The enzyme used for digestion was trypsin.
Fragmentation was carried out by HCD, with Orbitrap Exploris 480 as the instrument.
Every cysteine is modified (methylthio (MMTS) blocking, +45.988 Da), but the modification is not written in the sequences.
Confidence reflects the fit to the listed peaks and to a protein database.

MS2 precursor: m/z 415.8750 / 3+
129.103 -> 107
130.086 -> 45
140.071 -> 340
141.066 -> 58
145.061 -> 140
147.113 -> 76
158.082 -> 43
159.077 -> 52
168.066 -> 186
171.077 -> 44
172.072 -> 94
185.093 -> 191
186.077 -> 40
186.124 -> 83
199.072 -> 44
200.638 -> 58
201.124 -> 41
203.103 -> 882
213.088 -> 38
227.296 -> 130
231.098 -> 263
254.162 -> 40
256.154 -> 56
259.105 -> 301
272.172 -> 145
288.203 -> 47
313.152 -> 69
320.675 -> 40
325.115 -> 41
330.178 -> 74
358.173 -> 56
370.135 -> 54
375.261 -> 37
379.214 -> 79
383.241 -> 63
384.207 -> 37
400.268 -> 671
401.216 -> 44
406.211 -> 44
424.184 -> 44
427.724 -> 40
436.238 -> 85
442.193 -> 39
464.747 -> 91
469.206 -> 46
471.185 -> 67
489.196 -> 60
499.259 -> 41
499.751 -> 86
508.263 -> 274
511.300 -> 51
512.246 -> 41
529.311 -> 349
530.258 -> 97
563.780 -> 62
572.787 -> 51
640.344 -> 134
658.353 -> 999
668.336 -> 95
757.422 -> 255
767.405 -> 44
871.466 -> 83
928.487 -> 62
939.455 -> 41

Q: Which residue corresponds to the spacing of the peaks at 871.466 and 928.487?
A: Difference 57.021, in line with glycine (G) (residue mass 57.021).

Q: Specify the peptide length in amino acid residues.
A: Peptide length = 11 residues.

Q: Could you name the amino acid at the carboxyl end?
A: Lysine, symbol K.

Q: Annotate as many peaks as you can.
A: 147.113 (y1 +K), 400.268 (y3 +PR), 200.638 (y3^2), 529.311 (y4 +E), 658.353 (y5 +E), 757.422 (y6 +V), 379.214 (y6^2), 871.466 (y7 +N), 436.238 (y7^2), 928.487 (y8 +G), 464.747 (y8^2), 508.263 (y9^2 +S), 572.787 (y10^2 +E), 231.098 (b2 +TE), 489.196 (b5 +SGN), 129.103 (y1-H2O), 130.086 (y1-NH3), 383.241 (y3-NH3), 511.300 (y4-H2O), 256.154 (y4-H2O^2), 640.344 (y5-H2O), 320.675 (y5-H2O^2), 427.724 (y7-NH3^2), 499.259 (y9-H2O^2), 499.751 (y9-NH3^2), 563.780 (y10-H2O^2), 213.088 (b2-H2O), 471.185 (b5-H2O), 203.103 (a2), 145.061 (int. SG), 172.072 (int. GN), 254.162 (int. PR), 259.105 (int. SGN), 358.173 (int. SGNV), 512.246 (int. EEPR)

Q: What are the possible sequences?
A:
* TESGNVEEPRK - 99%

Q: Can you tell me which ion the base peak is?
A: m/z 658.353 represents y5, namely the last 5 residues (EEPRK), charge 1+.